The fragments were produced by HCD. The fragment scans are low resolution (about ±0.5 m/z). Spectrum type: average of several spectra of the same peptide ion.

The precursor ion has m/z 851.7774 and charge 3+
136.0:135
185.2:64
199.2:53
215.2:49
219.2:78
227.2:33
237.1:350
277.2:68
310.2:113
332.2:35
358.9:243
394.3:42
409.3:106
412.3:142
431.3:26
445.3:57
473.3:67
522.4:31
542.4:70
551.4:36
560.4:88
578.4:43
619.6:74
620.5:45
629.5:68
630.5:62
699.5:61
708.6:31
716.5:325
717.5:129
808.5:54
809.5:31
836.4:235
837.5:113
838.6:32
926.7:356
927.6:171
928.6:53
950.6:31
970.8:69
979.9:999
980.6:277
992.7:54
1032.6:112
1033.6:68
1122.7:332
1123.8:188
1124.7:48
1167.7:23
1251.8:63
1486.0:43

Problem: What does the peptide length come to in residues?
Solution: Number of residues: 22.

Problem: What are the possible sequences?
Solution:
  TYFALPPDYSFEPVPLPPLPHR, 0.99

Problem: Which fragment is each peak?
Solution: 136.0 imm(Y), 237.1 a2+, 310.2 y5++, 358.9 y6++, 394.3 b3-H2O+, 409.3 y3+, 412.3 b3+, 522.4 y4+, 619.6 y5+, 699.5 y6-NH3+, 716.5 y6+, 717.5 y6+ iso1, 926.7 y8+, 927.6 y8+ iso1, 979.9 y17++, 1122.7 y10+, 1123.8 y10+ iso1, 1251.8 y11+, 1486.0 y13+